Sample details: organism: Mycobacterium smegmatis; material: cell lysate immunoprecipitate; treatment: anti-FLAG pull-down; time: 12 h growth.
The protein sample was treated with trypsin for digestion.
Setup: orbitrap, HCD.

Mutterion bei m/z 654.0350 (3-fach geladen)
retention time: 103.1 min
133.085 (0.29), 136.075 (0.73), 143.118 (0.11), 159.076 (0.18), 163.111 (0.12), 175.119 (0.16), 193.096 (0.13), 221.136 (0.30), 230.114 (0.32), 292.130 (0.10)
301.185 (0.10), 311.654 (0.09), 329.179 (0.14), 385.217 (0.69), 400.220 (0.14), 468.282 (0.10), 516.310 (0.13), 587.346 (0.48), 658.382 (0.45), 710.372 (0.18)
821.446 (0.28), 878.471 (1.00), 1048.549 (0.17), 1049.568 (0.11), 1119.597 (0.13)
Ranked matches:
* TGAVALGSAIAGIGYAALVER	99%
Elemental formula: C87H146N24O27 | Explained intensity: 77% | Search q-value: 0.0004
Peak annotations:
175.119,y1
516.310,y4
587.346,y5
658.382,y6
821.446,y7
878.471,y8
1119.597,y11
159.076,b2
230.114,b3
329.179,b4
400.220,b5
385.217,y3-H2O
710.372,b9-H2O
301.185,a4
136.075,imm Y